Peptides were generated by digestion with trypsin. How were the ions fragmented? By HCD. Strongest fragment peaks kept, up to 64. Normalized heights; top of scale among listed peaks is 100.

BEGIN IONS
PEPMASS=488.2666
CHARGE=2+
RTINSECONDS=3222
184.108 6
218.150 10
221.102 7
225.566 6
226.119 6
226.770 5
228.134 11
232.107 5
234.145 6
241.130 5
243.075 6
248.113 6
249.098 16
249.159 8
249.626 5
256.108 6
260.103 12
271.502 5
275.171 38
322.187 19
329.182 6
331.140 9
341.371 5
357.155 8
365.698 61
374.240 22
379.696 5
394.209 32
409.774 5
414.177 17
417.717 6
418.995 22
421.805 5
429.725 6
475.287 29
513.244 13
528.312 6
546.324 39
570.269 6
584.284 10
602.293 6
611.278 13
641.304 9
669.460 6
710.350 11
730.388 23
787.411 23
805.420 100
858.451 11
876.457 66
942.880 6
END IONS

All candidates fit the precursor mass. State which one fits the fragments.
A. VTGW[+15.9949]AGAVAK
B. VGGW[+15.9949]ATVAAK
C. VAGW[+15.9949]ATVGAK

Option C. Matched b and y ions stand at 2 for A, 2 for B and 9 for C.

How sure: highly likely, 90%
Marked peaks:
218.150	y2
228.134	b3
232.107	int GW[+15.9949]-CO
260.103	int GW[+15.9949]
275.171	y3
329.182	int ATVG
331.140	int AGW[+15.9949]
365.698	y7-H2O++
374.240	y4
394.209	y8-H2O++
429.725	y9-H2O++
475.287	y5
528.312	y6-H2O
546.324	y6
584.284	b6-H2O
602.293	b6
730.388	y7-H2O
787.411	y8-H2O
805.420	y8
858.451	y9-H2O
876.457	y9